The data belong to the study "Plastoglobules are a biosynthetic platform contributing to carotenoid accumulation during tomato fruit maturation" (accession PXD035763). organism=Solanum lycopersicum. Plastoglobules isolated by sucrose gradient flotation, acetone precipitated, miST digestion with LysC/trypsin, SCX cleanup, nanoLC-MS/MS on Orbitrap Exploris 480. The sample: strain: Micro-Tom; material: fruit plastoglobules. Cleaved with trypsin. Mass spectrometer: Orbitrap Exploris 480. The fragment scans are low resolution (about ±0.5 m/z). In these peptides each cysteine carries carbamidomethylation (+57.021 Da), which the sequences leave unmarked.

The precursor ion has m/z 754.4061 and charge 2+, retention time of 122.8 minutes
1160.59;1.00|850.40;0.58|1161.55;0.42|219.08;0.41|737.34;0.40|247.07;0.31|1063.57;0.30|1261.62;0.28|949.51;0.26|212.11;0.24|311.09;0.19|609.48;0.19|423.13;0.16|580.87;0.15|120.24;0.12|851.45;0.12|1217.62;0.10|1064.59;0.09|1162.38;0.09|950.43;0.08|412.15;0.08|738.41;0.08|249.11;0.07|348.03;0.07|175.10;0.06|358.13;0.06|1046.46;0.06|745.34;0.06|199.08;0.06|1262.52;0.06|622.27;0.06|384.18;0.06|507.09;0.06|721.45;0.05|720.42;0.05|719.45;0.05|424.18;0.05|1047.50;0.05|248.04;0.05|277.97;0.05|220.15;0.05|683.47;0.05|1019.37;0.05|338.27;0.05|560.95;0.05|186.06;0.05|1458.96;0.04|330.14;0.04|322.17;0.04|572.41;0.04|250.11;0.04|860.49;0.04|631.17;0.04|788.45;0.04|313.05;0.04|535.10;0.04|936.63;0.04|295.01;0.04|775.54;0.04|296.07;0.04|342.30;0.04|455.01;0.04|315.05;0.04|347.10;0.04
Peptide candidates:
1. VFTPNVLQWTFR (secure, 99%)
Modifications: none
Theoretical neutral mass: 1506.7983 Da
Mass error: -0.5 ppm
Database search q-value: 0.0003
Observed mass: 1506.798 Da
Order not fixed by the main ion series: V1-F2, Q8-W9
Matched peaks:
1160.59 → y(9)
850.40 → y(6)
1161.55 → y(9) isotope
219.08 → a(2)
737.34 → y(5)
247.07 → b(2)
1063.57 → y(8)
1261.62 → y(10)
949.51 → y(7)
423.13 → y(3)
580.87 → y(9) 2+
120.24 → imm. F
851.45 → y(6) isotope
1064.59 → y(8) isotope
950.43 → y(7) isotope
738.41 → y(5) isotope
348.03 → b(3)
175.10 → y(1)
1046.46 → y(8)-NH3
745.34 → p-H2O 2+
1262.52 → y(10) isotope
720.42 → y(5)-NH3
424.18 → y(3) isotope
1047.50 → y(8)-NH3 isotope
330.14 → b(3)-H2O
322.17 → y(2)